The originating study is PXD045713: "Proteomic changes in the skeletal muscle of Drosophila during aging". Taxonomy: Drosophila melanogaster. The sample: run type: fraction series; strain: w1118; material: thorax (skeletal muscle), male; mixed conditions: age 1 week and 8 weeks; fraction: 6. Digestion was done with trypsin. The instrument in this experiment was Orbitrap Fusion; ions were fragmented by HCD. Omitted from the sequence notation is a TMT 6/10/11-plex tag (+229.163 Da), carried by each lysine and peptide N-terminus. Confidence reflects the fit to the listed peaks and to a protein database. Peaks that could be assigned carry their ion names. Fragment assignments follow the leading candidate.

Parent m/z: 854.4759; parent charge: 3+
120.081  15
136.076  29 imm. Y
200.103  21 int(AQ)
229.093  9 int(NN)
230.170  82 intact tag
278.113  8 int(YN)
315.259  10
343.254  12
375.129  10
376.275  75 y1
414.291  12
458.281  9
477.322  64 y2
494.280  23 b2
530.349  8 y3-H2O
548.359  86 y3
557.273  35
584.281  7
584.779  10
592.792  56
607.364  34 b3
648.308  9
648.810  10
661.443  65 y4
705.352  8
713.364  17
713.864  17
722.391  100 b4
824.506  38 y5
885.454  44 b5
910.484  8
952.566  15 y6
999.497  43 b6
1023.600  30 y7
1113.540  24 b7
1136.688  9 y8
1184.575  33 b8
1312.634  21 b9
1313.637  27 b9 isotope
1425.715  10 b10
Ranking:
1. TYIDYNNAQLIAQYLATK (99%)
Modifications: only the fixed ones | Molecular formula: C112[13C]8H187N25[15N]2O34 | Mass error: +4.5 ppm | Matched intensity: 79% | Bond coverage: 16 of 17 | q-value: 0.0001 | Order not fixed by the main ion series: T1-Y2